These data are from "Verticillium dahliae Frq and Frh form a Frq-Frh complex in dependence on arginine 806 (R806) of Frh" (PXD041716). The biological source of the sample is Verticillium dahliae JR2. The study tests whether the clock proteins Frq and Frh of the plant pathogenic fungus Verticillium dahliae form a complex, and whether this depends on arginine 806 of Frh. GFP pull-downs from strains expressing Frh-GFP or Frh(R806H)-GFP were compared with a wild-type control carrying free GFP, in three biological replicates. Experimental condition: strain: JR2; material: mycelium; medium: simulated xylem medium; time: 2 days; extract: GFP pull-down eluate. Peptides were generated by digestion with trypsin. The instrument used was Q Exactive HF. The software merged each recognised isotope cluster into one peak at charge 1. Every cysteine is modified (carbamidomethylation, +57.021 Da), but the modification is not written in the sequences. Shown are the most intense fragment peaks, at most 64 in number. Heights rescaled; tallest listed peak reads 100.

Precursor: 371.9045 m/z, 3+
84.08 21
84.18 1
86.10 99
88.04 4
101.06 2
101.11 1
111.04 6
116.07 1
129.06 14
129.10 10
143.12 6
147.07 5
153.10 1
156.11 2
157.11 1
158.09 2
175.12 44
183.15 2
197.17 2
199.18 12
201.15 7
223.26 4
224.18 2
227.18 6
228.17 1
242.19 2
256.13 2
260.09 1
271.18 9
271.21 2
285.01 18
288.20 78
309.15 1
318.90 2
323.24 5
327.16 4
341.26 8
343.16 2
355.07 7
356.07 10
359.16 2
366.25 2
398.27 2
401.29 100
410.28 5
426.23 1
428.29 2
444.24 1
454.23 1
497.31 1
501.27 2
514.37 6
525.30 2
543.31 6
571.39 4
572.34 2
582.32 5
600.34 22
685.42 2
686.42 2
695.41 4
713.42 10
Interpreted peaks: 175.12: y1 | 288.20: y2 | 401.29: y3 | 201.15: y3²⁺ | 514.37: y4 | 571.39: y5 | 686.42: y6 | 242.19: b2 | 341.26: b3 | 428.29: b4 | 543.31: b5 | 600.34: b6 | 713.42: b7 | 157.11: y1-H2O | 158.09: y1-NH3 | 271.18: y2-NH3 | 224.18: b2-H2O | 323.24: b3-H2O | 410.28: b4-H2O | 525.30: b5-H2O | 582.32: b6-H2O | 695.41: b7-H2O | 101.11: a1 | 572.34: a6 | 199.18: int. LI-CO | 227.18: int. LI | 260.09: int. SDG | 359.16: int. VSDG | 84.08: K-NH3 immonium | 86.10: L/I immonium | 88.04: D immonium
Ranking:
1) KLVSDGLIIR 0.99
PTMs: none
Chemical formula: C50H92N14O14
Protein: Ribosomal protein L19 (BJF96_g989, A0A2J8CFP4)
Protein positions: 57-66
Organism: Verticillium dahliae
Observed mass: 1112.692 Da
Stretches of unproven order: K1-L2